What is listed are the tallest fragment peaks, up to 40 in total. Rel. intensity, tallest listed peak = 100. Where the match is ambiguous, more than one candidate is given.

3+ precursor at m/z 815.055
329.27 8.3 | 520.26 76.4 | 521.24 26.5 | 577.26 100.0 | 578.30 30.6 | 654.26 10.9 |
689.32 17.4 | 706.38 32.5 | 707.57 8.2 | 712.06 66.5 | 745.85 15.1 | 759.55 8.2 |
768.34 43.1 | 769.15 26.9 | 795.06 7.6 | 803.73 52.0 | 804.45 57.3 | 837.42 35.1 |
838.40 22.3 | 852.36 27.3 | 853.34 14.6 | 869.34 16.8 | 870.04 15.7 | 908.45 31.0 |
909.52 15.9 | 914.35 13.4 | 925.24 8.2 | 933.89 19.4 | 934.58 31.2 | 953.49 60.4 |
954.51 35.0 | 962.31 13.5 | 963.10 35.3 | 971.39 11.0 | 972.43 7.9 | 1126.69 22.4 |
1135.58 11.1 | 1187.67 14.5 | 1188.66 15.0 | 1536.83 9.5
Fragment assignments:
520.26,y4
577.26,y5
706.38,y6
837.42,y7
908.45,y8
1135.58,y11
745.85,y14²⁺
934.58,y17²⁺
963.10,y18²⁺
689.32,b4
852.36,b5
953.49,b6
712.06,b11²⁺
768.34,b12²⁺
803.73,b13²⁺
933.89,b15²⁺
962.31,b16²⁺
759.55,b12-H2O²⁺
795.06,b13-H2O²⁺
869.34,b14²⁺ or y16-NH3²⁺
521.24,y4 iso1
578.30,y5 iso1
707.57,y6 iso1
838.40,y7 iso1
853.34,b5 iso1
909.52,y8 iso1
954.51,b6 iso1
Peptide call: [TMT6plex]-EC[Carbamidomethyl]GIYTPEEGGLAMEGPTFR
Confidence in the match: confident
Mods: a TMT 6/10/11-plex tag on the N-terminus and carbamidomethylation on C2
Formula: C103[13C]4H164N25[15N]O35S2
Theoretical neutral mass: 2442.1398 Da
Intensity explained: 79%
Neutral mass: 2442.143 Da
Order taken from the database: E1-C2, P7-E9, P17-R20

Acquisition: Sample source (organism): Paratrimastix pyriformis. Experimental condition: material: cells; tmt channels: differential centrifugation subcellular fractions (LOPIT). Digest: trypsin. The spectra come from Orbitrap Fusion, and fragmentation was by CID. Fragment masses are of low resolution, good to about 0.5 m/z.